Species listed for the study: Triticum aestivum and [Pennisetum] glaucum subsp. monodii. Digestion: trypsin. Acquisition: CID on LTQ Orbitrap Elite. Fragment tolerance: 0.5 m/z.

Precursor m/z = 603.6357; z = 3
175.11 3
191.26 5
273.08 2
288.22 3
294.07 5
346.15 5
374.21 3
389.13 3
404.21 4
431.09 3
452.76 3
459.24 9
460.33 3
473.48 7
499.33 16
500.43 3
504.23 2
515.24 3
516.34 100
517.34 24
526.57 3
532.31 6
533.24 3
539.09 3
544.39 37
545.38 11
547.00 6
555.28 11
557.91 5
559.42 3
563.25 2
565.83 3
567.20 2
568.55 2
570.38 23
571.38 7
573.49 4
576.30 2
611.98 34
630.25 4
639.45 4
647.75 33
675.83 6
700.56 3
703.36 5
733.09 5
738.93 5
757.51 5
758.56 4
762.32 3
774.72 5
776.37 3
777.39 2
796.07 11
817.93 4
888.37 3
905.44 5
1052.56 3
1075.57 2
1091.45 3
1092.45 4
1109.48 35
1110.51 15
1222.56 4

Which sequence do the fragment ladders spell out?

Precursor: m/z 603.6357; charge: 3+; neutral mass: 1807.885 Da.

y series, C-terminal residue first, counted from water plus a proton (19.018):
y1 175.11: +156.09 = R
y 346.15: +171.04 = possibly G + N (order not shown)
y 459.24: +113.09 = L/I
y 516.34: +57.10 = G
y 700.56: +184.22 = possibly A + L/I, or P + S (order not shown)
y 757.51: +56.95 = G
Taking the last y ion from MH+ leaves 1051.38 = a gap of unknown composition

b ladder from the N-terminus, baseline proton = 1.007:
b 404.21: +403.20 = a gap of unknown composition
b 532.31: +128.10 = K/Q
b 776.37: +244.06 = possibly D + E, or F + P, or L/I + M, or M(+15.99) + P (order not shown)
b 905.44: +129.07 = E
b 1052.56: +147.12 = F
b 1109.48: +56.92 = G
b 1222.56: +113.08 = L/I

From b 1222.56, y 516.34 and the neutral mass: 71.00 = A

Reading, N- to C-terminus: [403.20 Da](K/Q)[244.06 Da]EFGLAGL[171.04 Da]R (unresolved stretches are given as masses). Any L could be I.

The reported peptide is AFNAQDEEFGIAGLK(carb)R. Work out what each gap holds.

Gap 403.20 -> AFNA (403.186)
Gap 244.06 -> DE (244.070)
Gap 171.04 -> K(carb) (171.101)
The whole peptide comes to 1807.885 Da, against 1807.885 measured.

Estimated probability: 90%
Marked peaks: 175.11 = y1; 346.15 = y2; 404.21 = b4; 452.76 = y8^2; 459.24 = y3; 460.33 = y3 13C; 499.33 = y4-NH3; 500.43 = y4-NH3 13C; 515.24 = b5-NH3; 516.34 = y4; 532.31 = b5; 533.24 = b5 13C; 555.28 = b10^2; 570.38 = y5-NH3; 571.38 = y5-NH3 13C; 611.98 = b11^2; 639.45 = y11^2; 647.75 = b12^2; 675.83 = b13^2; 700.56 = y6; 703.36 = y12^2; 738.93 = y13^2; 757.51 = y7; 776.37 = b7; 796.07 = y14^2; 817.93 = b15^2; 888.37 = b8-NH3; 905.44 = b8; 1052.56 = b9; 1091.45 = b10-H2O; 1092.45 = b10-NH3; 1109.48 = b10; 1110.51 = b10 13C; 1222.56 = b11